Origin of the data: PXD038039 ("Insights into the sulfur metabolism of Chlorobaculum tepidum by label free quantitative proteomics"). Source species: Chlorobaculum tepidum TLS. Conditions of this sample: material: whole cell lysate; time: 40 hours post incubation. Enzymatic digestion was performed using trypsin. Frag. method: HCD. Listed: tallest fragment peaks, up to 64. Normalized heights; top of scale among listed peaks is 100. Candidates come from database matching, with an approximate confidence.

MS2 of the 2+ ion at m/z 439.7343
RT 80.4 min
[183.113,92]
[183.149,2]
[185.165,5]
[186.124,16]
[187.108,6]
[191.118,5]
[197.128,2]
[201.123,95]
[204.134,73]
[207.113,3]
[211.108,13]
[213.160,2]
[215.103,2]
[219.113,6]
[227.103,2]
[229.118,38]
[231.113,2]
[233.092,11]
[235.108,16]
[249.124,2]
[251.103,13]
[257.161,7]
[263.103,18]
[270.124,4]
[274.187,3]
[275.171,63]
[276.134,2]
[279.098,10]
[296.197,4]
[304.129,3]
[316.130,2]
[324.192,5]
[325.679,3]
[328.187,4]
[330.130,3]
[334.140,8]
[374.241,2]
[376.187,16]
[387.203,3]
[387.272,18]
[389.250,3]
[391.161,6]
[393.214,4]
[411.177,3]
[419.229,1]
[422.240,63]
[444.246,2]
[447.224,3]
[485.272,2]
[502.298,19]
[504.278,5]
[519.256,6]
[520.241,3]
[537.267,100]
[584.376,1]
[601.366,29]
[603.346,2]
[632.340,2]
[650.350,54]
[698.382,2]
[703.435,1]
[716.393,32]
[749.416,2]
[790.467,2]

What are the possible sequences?
EVIDFAGK
Probability: 0.99

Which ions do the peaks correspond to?
int VI-CO (185.165), y2-H2O (186.124), y2-NH3 (187.108), int FA-CO (191.118), a2 (201.123), y2 (204.134), b2-H2O (211.108), int VI (213.160), int FA (219.113), b2 (229.118), int DF-CO (235.108), y3-H2O (257.161), int DF (263.103), y3 (275.171), int FAG (276.134), b3-H2O (324.192), y6²⁺ (325.679), int VID (328.187), int DFA (334.140), int IDF (376.187), int DFAG (391.161), y4 (422.240), int IDFA (447.224), y5-H2O (519.256), y5-NH3 (520.241), y5 (537.267), y6-H2O (632.340), y6 (650.350), y7 (749.416)
Probable second peptide in the scan: YDVDIVR, charge 2, m/z 440.23; its peaks: y2 (274.187), b2 (279.098), y3 (387.272), y4 (502.298), y5 (601.366), y6 (716.393)